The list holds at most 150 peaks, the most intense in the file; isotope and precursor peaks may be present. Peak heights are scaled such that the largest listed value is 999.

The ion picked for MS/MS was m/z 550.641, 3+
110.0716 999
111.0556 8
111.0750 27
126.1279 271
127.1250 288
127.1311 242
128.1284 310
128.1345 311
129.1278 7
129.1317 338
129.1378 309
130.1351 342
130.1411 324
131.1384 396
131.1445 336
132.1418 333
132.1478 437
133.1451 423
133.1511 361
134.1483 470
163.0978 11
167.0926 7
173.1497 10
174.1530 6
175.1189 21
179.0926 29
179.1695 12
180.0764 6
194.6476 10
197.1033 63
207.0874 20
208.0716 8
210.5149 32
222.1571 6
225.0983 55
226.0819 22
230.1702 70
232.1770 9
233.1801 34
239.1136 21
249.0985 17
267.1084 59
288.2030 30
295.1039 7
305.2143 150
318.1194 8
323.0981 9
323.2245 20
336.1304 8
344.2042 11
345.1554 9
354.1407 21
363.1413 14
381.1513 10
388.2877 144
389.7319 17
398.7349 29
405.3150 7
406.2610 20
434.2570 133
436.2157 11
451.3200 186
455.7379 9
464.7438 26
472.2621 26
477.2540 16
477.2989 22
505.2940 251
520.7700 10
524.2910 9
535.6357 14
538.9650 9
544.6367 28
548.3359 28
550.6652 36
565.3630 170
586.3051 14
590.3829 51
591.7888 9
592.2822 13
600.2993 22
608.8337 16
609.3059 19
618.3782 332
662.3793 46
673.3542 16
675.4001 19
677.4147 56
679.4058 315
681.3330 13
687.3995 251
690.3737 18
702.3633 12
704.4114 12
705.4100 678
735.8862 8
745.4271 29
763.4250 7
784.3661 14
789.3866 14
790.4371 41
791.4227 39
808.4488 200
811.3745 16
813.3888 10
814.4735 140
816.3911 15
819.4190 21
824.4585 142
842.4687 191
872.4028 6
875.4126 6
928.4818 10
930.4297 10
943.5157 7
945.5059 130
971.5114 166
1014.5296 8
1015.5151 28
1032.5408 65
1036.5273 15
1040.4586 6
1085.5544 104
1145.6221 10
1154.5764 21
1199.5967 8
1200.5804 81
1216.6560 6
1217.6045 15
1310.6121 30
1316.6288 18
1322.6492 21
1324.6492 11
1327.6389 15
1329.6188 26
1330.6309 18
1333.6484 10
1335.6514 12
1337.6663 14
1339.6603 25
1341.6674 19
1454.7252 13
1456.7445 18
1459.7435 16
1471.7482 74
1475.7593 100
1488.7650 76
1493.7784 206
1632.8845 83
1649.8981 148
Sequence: (tmtpro)-EALSHENNK(tmtpro)
Confidence: 99%
Chemical formula: C58[13C]14H118N16[15N]4O23
Calculated mass: 1648.9030 Da
Share of listed intensity explained: 84%
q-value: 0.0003
Protein match: Gamma-soluble NSF attachment protein (NAPG, A0A9F2R1Z5)
Position in protein: 61-69
Protein's organism: Python bivittatus
What each peak is: 110.0716 imm H, 111.0750 imm H isotope, 126.1279 reporter ion, 127.1250 reporter ion, 127.1311 reporter ion, 128.1284 reporter ion, 128.1345 reporter ion, 129.1278 reporter ion, 129.1317 reporter ion, 129.1378 reporter ion, 130.1351 reporter ion, 130.1411 reporter ion, 131.1384 reporter ion, 131.1445 reporter ion, 132.1418 reporter ion, 132.1478 reporter ion, 133.1451 reporter ion, 133.1511 reporter ion, 134.1483 reporter ion, 197.1033 internal SH-CO, 207.0874 internal SH-H2O, 225.0983 internal SH, 239.1136 internal HE-CO, 249.0985 internal HE-H2O, 267.1084 internal HE, 305.2143 tag ion, 336.1304 internal SHE-H2O, 354.1407 internal SHE, 363.1413 internal HEN-H2O, 381.1513 internal HEN, 406.2610 a1, 434.2570 b1, 451.3200 y1, 464.7438 y5-NH3²⁺, 477.2540 b6-H2O²⁺, 477.2989 a2, 505.2940 b2, 544.6367 p-H2O³⁺, 548.3359 y2-NH3, 565.3630 y2, 590.3829 a3, 591.7888 b8-NH3²⁺, 600.2993 b8²⁺, 608.8337 y8²⁺, 618.3782 b3, 662.3793 y3-NH3, 677.4147 a4, 679.4058 y3, 687.3995 b4-H2O, 705.4100 b4, 790.4371 y4-H2O, 791.4227 y4-NH3, 808.4488 y4, 814.4735 a5, 824.4585 b5-H2O, 842.4687 b5, 928.4818 y5-NH3, 943.5157 a6, 945.5059 y5, 971.5114 b6, 1014.5296 y6-H2O, 1015.5151 y6-NH3, 1032.5408 y6, 1085.5544 b7, 1145.6221 y7, 1199.5967 b8, 1216.6560 y8

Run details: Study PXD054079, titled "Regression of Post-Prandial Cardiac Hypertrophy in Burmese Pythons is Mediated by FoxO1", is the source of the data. Sampled organism(s): Python bivittatus. The proteins underwent trypsin digestion. The mass spectrometer was Q Exactive HF-X. Where isotope peaks gave a fragment's charge, it was converted to its singly charged m/z.